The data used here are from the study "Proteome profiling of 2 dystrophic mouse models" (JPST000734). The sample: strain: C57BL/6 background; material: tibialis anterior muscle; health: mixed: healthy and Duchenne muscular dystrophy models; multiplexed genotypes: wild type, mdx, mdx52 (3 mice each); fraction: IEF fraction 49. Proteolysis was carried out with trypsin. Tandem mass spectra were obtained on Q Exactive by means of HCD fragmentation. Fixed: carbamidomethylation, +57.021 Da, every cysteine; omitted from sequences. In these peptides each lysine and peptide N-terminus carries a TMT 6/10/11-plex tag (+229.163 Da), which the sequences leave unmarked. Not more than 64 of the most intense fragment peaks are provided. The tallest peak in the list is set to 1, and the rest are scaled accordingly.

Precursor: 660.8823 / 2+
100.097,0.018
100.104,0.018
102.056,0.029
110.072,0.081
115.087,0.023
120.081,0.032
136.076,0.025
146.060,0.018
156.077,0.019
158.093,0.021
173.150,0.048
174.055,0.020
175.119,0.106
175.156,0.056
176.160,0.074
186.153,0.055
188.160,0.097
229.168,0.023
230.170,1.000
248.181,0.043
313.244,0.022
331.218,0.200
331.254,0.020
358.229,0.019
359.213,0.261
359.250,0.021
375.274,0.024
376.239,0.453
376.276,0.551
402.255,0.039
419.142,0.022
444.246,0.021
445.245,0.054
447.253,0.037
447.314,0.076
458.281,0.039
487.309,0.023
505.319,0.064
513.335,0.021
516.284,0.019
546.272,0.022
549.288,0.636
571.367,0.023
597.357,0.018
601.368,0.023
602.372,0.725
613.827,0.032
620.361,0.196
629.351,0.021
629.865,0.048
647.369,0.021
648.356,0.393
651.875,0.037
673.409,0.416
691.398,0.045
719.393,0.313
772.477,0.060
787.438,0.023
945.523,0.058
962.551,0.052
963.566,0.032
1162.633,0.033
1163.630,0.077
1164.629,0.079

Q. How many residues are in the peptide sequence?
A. It has 7 residues.

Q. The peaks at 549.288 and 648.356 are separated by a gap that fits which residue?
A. Observed difference: 99.068. Matching residue: valine (V). Residue mass: 99.068.

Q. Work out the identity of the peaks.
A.
y1 376.276
y2 505.319
y3 602.372
y4 673.409
y5 772.477
y6 962.551
b1 359.213
b2 549.288
b3 648.356
b4 719.393
y1-NH3 359.250
y2-H2O 487.309
y6-NH3 945.523
a1 331.218
a3 620.361
a4 691.398
p-H2O++ 651.875
immonium E 102.056
tag ion 230.170

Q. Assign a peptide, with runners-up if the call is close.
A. EW[Trp->Kynurenin]VAPEK (confidence 90%)

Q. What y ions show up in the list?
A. y1, y2, y3, y4, y5 and y6.

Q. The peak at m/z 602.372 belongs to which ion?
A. The peak at m/z 602.372 is y3: the last 3 residues (PEK), charge 1+.

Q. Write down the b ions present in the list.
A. b1, b2, b3 and b4.

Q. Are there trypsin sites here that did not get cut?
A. The peptide contains none.